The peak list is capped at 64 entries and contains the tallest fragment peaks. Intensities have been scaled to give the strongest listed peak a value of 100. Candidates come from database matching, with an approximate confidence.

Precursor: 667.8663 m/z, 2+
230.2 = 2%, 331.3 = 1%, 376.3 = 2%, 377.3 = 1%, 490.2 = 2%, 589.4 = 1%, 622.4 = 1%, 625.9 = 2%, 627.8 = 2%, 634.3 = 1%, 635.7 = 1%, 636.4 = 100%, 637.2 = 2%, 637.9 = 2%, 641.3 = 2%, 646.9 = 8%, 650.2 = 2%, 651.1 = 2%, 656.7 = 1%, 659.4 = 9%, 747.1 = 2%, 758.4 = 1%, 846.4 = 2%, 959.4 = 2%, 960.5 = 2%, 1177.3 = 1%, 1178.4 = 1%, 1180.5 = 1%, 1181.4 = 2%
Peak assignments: 376.3: y1 | 650.2: b3
Rank 1: [TMT6plex]-YWAGHDK[TMT6plex] (85%)
Formula: C57[13C]8H93N13[15N]2O15 | Calculated mass: 1333.7185 Da | Share of listed intensity explained: 3% | Cleavages seen: 2 of 6 | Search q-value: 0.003 | Precursor neutral mass: 1333.718 Da | Residues whose order the peaks leave open: Y1-A3, G4-D6

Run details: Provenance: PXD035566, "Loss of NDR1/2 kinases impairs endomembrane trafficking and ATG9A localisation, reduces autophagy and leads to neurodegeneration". Source organism: Mus musculus. Conditions of this sample: strain: C57BL/6J background; material: hippocampus; time: postnatal day 20; extract: total proteome (phospho-enrichment flow-through), high-pH reversed-phase fraction; tmt mix: 5 control and 5 Ndr1/2 double knockout hippocampi; fraction: high-pH fraction 4. The peptides come from proteins digested with trypsin. The fragmentation method was CID, and the measurements were made on Orbitrap Eclipse. Fragment m/z values are accurate only to about 0.5.